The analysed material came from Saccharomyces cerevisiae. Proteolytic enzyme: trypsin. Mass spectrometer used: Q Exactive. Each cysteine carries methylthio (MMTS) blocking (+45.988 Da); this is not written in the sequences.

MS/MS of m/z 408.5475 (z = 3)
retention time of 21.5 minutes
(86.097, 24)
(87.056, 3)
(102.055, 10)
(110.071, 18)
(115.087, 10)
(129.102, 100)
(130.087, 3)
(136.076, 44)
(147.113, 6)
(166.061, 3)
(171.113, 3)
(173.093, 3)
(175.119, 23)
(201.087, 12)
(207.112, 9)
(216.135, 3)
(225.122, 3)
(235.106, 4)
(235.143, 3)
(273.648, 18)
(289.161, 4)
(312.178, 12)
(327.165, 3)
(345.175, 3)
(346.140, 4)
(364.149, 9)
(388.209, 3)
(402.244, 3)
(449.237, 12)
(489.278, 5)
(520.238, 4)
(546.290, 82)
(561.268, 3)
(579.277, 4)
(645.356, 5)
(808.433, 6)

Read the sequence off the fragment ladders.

Neutral precursor mass: 1222.621 Da, from m/z 408.5475 at charge 3+.

y ladder as read from the C-terminus, with water plus a proton (19.018) as the base:
y1 175.119: +156.101 = R
y2 312.178: +137.059 = H
y3 449.237: +137.059 = H
y4 546.290: +97.053 = P
y5 645.356: +99.066 = V
Delta mass, final y ion to intact peptide (MH+): 578.27 = a stretch of undetermined residues

b series, N-terminal end first, starting from the mass of a proton (1.007):
b2 216.135: +215.128 = a gap (could be K + S, in either order)
b3 345.175: +129.040 = E
b5 579.277: +234.102 = a gap (could be A + Y, or F + S, or H + P, in either order)

Result: [215.128]E[234.102]VPHHR, incomplete where a mass is shown.

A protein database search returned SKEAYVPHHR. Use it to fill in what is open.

The gap of 215.128 is SK, calculated 215.127.
The gap of 234.102 is AY, calculated 234.100.
Calculated mass 1222.621 Da; observed 1222.621 Da.

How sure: confident, 98%
Interpreted peaks: 102.055 [Imm-E]; 110.071 [Imm-H]; 136.076 [Imm-Y]; 173.093 [b3++]; 175.119 [y1]; 201.087 [internal-EA]; 207.112 [internal-AY-CO]; 216.135 [b2]; 225.122 [y3++]; 235.106 [internal-AY]; 273.648 [y4++]; 312.178 [y2]; 327.165 [b3-H2O]; 345.175 [b3]; 346.140 [internal-EAY-H2O]; 364.149 [internal-EAY]; 449.237 [y3]; 546.290 [y4]; 561.268 [b5-H2O]; 579.277 [b5]; 645.356 [y5]